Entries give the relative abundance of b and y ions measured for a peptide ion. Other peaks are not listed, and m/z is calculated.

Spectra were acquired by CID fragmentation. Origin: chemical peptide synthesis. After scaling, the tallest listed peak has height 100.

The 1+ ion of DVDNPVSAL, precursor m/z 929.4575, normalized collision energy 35
444.173[2] <b4> / 486.292[21] <y5> / 541.225[3] <b5> / 600.335[4] <y6> / 640.294[24] <b6> / 715.362[3] <y7> /
727.326[30] <b7> / 798.363[100] <b8>

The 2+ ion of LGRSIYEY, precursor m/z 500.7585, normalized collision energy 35
182.081[38] <y1> / 311.124[8] <y2> / 327.214[3] <b3> / 345.700[2] <b6 2+> / 410.222[38] <b7 2+> / 414.246[2] <b4> /
474.187[11] <y3> / 527.330[24] <b5> / 690.393[52] <b6> / 819.436[100] <b7> / 887.426[1] <y7>

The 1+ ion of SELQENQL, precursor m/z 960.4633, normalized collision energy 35
330.166[4] <b3> / 374.203[5] <y3> / 458.225[8] <b4> / 503.246[13] <y4> / 587.267[19] <b5> / 631.305[20] <y5> /
701.310[35] <b6> / 744.389[35] <y6> / 829.369[100] <b7>

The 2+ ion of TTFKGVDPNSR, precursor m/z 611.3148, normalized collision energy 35
436.733[10] <y8 2+> / 473.247[100] <y4> / 478.266[2] <b4> / 510.267[14] <y9 2+> / 535.287[3] <b5> / 560.791[2] <y10 2+> /
588.274[11] <y5> / 634.356[5] <b6> / 687.342[6] <y6> / 744.363[48] <y7> / 749.383[51] <b7> / 872.458[6] <y8> /
1019.527[2] <y9>

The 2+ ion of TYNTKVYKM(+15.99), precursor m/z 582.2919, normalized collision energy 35
166.053[13] <y1> / 265.118[43] <b2> / 294.148[26] <y2> / 342.691[4] <y5 2+> / 379.161[4] <b3> / 450.236[87] <y7 2+> /
457.212[39] <y3> / 480.209[17] <b4> / 499.769[35] <b8 2+> / 531.768[35] <y8 2+> / 556.280[65] <y4> / 608.304[13] <b5> /
684.375[35] <y5> / 707.372[39] <b6> / 785.423[43] <y6> / 870.436[43] <b7> / 899.466[100] <y7> / 998.531[57] <b8>